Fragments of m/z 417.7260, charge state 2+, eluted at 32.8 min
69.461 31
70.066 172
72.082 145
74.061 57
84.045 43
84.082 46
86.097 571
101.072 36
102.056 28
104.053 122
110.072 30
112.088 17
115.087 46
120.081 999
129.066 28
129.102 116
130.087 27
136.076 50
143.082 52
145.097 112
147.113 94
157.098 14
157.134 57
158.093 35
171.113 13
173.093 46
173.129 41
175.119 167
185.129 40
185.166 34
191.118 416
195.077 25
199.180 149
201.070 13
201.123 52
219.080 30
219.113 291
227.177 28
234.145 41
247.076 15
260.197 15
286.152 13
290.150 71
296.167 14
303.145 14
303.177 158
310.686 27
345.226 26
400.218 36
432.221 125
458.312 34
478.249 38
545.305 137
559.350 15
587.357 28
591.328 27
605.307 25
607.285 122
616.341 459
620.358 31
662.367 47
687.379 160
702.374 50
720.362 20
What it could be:
1) FAALEQR [99%]
Modified residues: none | Formula: C37H59N11O11 | Intensity explained: 65% | Backbone bonds with an ion: 6 of 6 | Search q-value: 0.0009 | Neutral mass: 833.437 Da | Order taken from the database: none
Ions assigned:
* 84.045 = immonium E-18
* 86.097 = immonium L/I
* 101.072 = immonium Q
* 102.056 = immonium E
* 112.088 = immonium R-17
* 115.087 = AA-28 internal
* 120.081 = immonium F
* 143.082 = AA internal
* 157.134 = AL-28 internal
* 158.093 = y1-17
* 175.119 = y1
* 185.129 = AL internal
* 191.118 = a2
* 219.113 = b2
* 286.152 = y2-17
* 290.150 = b3
* 303.177 = y2
* 432.221 = y3
* 545.305 = y4
* 616.341 = y5
* 687.379 = y6

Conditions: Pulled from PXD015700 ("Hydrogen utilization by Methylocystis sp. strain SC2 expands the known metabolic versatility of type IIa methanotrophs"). Derived from Methylocystis hydrogenophila. Enzymatic digestion was performed using trypsin. Acquired on Q Exactive.